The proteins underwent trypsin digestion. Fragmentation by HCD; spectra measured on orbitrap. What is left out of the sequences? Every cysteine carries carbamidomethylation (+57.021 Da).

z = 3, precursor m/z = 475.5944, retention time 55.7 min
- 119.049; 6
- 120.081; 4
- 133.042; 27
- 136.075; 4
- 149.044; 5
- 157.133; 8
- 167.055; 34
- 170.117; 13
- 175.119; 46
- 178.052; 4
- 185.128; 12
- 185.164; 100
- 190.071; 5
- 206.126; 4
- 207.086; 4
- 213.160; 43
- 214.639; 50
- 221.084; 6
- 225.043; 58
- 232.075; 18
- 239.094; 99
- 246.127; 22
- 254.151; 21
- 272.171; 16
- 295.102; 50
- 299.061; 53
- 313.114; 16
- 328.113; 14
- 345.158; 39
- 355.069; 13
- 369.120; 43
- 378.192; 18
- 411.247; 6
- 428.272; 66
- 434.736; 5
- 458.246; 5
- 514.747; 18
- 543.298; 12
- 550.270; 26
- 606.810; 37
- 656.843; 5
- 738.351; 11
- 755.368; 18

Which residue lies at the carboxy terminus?
Arginine, symbol R.

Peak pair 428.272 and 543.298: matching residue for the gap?
Gap of 115.026 observed, consistent with residue mass 115.027 for aspartate (D).

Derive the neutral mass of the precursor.
Taking the proton mass 1.00728 off the m/z and then multiplying by 3 gives 1423.761 Da.

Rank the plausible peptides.
IVLACLPDDPRR
Conf.: confident
Other possibilities: -

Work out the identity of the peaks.
175.12 y1+ +R; 428.27 y3+ +PR; 214.64 y3++; 543.30 y4+ +D; 378.19 y6++ +PD; 434.74 y7++ +L; 514.75 y8++ +C; 550.27 y9++ +A; 606.81 y10++ +L; 213.16 b2+ +IV; 411.25 y3-NH3+; 206.13 y3-NH3++; 738.35 y6-NH3+; 185.16 a2+; 157.13 LA-CO internal; 185.13 LA internal; 232.08 AC internal; 328.11 PDD internal; 345.16 LAC internal; 133.04 immonium C(cam)

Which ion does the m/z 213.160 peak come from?
m/z 213.160 represents b2+, namely the first 2 residues (IV), charge 1+.

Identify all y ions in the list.
y1, y3, y4, y6, y7, y8, y9 and y10.